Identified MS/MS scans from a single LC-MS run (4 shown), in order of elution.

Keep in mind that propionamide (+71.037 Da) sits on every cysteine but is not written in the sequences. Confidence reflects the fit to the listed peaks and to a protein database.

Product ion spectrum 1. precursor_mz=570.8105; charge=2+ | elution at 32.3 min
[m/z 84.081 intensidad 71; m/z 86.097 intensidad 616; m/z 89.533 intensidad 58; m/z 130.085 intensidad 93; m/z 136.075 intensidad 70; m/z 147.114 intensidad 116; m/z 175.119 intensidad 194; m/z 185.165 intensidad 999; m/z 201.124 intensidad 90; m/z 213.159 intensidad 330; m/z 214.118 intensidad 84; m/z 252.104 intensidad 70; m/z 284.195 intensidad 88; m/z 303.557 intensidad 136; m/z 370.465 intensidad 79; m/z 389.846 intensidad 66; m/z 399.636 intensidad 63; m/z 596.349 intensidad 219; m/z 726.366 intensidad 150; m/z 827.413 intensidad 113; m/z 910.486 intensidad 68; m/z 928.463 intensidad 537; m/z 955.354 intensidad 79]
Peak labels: 147.114 y1 | 726.366 y6 | 827.413 y7 | 928.463 y8 | 213.159 b2 | 130.085 y1-NH3 | 185.165 a2 | 201.124 VT internal | 84.081 K-NH3 immonium | 86.097 L/I immonium | 136.075 Y immonium
Match: LVTTSETYVK [fairly high]
Molecular formula: C51H85N11O18
Precursor mass error: -0.8 ppm
Order not shown by the fragments: L1-V2, S5-V9

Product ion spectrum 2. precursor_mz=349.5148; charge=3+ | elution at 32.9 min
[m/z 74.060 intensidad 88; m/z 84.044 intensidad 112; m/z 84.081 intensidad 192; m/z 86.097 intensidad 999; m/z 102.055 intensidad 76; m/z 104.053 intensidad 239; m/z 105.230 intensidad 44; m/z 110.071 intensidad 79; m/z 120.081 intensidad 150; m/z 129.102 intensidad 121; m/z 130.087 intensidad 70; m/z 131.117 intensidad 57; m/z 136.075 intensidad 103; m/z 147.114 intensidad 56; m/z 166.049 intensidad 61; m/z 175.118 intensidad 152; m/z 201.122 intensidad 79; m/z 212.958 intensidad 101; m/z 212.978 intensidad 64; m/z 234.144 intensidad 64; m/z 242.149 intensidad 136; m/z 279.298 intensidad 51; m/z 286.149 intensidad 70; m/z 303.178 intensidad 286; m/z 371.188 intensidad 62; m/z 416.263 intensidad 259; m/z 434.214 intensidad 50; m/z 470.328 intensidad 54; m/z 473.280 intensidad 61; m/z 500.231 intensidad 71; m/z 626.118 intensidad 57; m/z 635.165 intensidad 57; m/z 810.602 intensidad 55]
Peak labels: 175.118 y1 | 303.178 y2 | 416.263 y3 | 242.149 b2 | 371.188 b3 | 500.231 b4 | 286.149 y2-NH3 | 84.044 E-H2O immonium | 86.097 L/I immonium | 102.055 E immonium | 104.053 M immonium
Match: LQEEMLQR [high]
Molecular formula: C43H75N13O15S
Precursor mass error: -0.1 ppm
Order not shown by the fragments: L1-Q2

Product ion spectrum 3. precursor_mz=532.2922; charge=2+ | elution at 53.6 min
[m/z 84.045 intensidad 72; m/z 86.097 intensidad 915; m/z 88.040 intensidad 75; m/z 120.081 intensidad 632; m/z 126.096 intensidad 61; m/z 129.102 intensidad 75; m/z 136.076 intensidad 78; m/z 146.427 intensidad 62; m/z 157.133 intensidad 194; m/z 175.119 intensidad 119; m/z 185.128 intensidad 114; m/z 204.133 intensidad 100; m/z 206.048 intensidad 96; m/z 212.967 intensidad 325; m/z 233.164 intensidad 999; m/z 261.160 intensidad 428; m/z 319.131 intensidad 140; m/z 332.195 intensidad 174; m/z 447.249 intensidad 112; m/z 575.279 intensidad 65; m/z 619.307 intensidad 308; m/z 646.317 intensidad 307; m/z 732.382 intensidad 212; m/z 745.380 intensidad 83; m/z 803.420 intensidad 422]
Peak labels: 204.133 y2 | 447.249 y5 | 619.307 y7 | 732.382 y8 | 803.420 y9 | 261.160 b2 | 332.195 b3 | 129.102 y1-H2O | 233.164 a2 | 157.133 LA-CO internal | 185.128 LA internal | 86.097 L/I immonium | 88.040 D immonium | 120.081 F immonium
Match: FLALGDSGVGK [fairly high]
Molecular formula: C48H78N12O15
Precursor mass error: -1.0 ppm
Order not shown by the fragments: F1-L2, G5-D6, S7-V9, G10-K11

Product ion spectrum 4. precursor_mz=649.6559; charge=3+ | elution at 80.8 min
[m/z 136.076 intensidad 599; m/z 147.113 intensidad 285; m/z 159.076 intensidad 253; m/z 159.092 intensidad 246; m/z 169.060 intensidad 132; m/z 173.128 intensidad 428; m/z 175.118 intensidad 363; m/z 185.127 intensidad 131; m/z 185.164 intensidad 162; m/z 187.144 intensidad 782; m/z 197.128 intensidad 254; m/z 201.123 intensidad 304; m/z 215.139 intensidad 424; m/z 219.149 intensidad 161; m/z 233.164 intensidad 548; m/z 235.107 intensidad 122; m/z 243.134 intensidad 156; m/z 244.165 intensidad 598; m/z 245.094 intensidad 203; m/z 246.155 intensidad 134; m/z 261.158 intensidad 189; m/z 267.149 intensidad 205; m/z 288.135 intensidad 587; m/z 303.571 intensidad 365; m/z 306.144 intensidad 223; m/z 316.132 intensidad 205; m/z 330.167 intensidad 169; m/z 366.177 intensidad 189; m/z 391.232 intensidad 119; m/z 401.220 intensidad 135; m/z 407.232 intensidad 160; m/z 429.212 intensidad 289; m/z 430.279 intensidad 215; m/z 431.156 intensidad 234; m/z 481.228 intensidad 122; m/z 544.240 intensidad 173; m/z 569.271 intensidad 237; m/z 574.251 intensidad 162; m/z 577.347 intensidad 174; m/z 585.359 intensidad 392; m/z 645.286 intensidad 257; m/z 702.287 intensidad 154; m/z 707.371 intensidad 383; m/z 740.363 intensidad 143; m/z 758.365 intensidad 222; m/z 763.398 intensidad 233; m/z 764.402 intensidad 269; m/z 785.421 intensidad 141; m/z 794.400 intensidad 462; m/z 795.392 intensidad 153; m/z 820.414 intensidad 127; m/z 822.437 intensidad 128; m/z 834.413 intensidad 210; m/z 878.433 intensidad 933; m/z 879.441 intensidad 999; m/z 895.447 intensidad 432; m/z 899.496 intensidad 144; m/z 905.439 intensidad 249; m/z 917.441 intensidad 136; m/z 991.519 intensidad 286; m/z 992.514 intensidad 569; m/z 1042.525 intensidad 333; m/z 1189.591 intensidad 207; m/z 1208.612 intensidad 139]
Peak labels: 147.113 y1 | 244.165 y2 | 391.232 y3 | 707.371 y7 | 794.400 y8 | 895.447 y9 | 1042.525 y10 | 1189.591 y11 | 215.139 b2 | 330.167 b3 | 574.251 b5 | 645.286 b6 | 758.365 b7 | 905.439 b8 | 878.433 y9-NH3 | 197.128 b2-H2O | 740.363 b7-H2O | 187.144 a2 | 316.132 PM[Oxidation]A internal | 431.156 DPM[Oxidation]A internal | 879.441 y9-NH3 iso1
Match: TLDPM[Oxidation]AIFFTSGTTGFPK [high]
Molecular formula: C90H135N19O27S
Precursor mass error: -1.9 ppm
Order not shown by the fragments: T1-L2, P4-M5, G12-G15
Apparently also in the isolation window: ASFIDDAFALAR/2 at m/z 648.83, with 159.076 b2 | 175.118 y1 | 246.155 y2 | 306.144 b3 | 430.279 y4 | 577.347 y5 | 991.519 y9

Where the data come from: The sample was taken from Bos taurus. The sample: strain: German Holstein; material: kidney cortex and medulla; medium: total mixed ration, 15% crude protein. Protease for the digest: trypsin. The instrument was Q Exactive HF.